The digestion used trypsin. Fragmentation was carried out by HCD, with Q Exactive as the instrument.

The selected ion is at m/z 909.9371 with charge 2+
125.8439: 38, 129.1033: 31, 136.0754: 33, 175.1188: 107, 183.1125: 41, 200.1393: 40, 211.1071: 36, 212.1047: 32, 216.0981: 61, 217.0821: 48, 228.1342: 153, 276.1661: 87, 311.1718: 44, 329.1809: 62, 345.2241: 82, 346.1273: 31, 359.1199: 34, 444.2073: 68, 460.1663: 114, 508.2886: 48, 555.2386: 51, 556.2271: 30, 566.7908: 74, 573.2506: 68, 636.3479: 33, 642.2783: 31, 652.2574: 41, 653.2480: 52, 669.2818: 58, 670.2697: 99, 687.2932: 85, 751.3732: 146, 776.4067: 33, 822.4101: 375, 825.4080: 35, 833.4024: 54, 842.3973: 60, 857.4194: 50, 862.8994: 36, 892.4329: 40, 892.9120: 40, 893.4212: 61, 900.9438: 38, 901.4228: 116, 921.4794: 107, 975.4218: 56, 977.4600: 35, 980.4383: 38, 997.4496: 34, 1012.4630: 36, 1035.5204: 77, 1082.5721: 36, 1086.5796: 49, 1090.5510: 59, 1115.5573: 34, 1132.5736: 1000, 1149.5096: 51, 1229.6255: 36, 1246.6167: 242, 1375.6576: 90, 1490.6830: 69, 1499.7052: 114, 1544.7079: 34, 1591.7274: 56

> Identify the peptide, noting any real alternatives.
{"LNTDENPNVAS(+27.99)QYGIR": 0.90}

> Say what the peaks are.
175.12 [y1] | 345.22 [y3] | 508.29 [y4] | 636.35 [y5] | 751.37 [y6] | 822.41 [y7] | 921.48 [y8] | 1035.52 [y9] | 1132.57 [y10] | 566.79 [y10²⁺] | 1246.62 [y11] | 1375.66 [y12] | 1490.68 [y13] | 1591.73 [y14] | 228.13 [b2] | 329.18 [b3] | 444.21 [b4] | 573.25 [b5] | 687.29 [b6] | 997.45 [b9] | 1115.56 [y10-NH3] | 211.11 [b2-NH3] | 311.17 [b3-H2O] | 555.24 [b5-H2O] | 556.23 [b5-NH3] | 669.28 [b6-H2O] | 670.27 [b6-NH3] | 980.44 [b9-NH3] | 200.14 [a2] | 901.42 [p-NH3²⁺] | 212.10 [int. NP] | 216.10 [int. NT] | 217.08 [int. TD] | 359.12 [int. DEN] | 460.17 [int. NTDE] | 136.08 [immonium Y]